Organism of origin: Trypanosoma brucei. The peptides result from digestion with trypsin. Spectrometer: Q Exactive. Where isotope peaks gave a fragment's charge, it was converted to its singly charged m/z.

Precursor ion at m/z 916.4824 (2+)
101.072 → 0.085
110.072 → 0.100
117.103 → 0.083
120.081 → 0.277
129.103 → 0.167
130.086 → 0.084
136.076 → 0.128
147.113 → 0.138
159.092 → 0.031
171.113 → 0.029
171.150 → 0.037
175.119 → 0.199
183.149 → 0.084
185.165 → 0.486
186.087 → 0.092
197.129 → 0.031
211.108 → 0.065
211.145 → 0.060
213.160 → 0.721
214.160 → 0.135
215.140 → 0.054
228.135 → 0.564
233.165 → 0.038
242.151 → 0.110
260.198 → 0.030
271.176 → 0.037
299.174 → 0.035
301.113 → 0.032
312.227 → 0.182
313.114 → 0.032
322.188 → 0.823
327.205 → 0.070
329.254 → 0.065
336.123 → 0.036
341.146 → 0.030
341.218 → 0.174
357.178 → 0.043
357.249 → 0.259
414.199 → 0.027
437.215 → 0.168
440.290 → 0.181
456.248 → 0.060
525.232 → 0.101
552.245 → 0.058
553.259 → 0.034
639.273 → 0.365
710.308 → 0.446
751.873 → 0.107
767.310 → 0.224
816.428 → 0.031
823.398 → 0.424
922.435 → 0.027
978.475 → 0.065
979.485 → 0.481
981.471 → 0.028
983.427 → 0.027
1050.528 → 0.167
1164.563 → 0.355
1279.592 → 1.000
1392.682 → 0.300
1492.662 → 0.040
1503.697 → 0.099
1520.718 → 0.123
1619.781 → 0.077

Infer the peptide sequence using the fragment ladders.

The neutral mass of the precursor (m/z 916.4824, 2+) is 1830.950 Da.

y-ion ladder, read starting at the C-terminus, from H2O plus a proton (19.018):
y1 175.119: +156.101 = R
y2 322.188: +147.069 = F
y3 437.215: +115.027 = D
y4 552.245: +115.030 = D
y5 639.273: +87.028 = S
y6 710.308: +71.035 = A
y7 823.398: +113.090 = L/I
y ion 979.485: +156.087 = a mass that would fit R, or G + V
y ion 1050.528: +71.043 = A
y ion 1164.563: +114.035 = N
y ion 1279.592: +115.029 = D
y ion 1392.682: +113.090 = L/I
Delta (MH+ - last y): 439.28 = a stretch of undetermined residues

b ions in order from the N-terminus, measured from a proton (1.007):
b2 213.160: +212.153 = a mass that would fit L/I + V
b3 312.227: +99.067 = V
b4 440.290: +128.063 = Q

Sequence with mass gaps: <gap 212.153>VQLDNA<gap 156.087>LASDDFR. Read L as L or I.

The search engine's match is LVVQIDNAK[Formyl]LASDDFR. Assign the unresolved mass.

The gap of 212.153 is LV, calculated 212.152.
The gap of 156.087 is K[Formyl], calculated 156.090.
Whole peptide: calculated 1830.948 Da, measured 1830.950.

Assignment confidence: 0.90
Peak labels: imm Q (101.072), imm F (120.081), y1 (175.119), a2 (185.165), NA internal (186.087), b2 (213.160), VQ internal (228.135), QI internal (242.151), DNA internal (301.113), b3 (312.227), y2 (322.188), VVQ internal (327.205), VQI internal (341.218), QID internal (357.178), IDNA internal (414.199), y3 (437.215), b4 (440.290), VQID internal (456.248), y4 (552.245), y5 (639.273), y6 (710.308), y13-H2O++ (751.873), y7 (823.398), y8 (979.485), y9 (1050.528), y10 (1164.563), y11 (1279.592), y12 (1392.682), y13-NH3 (1503.697), y13 (1520.718), y14 (1619.781)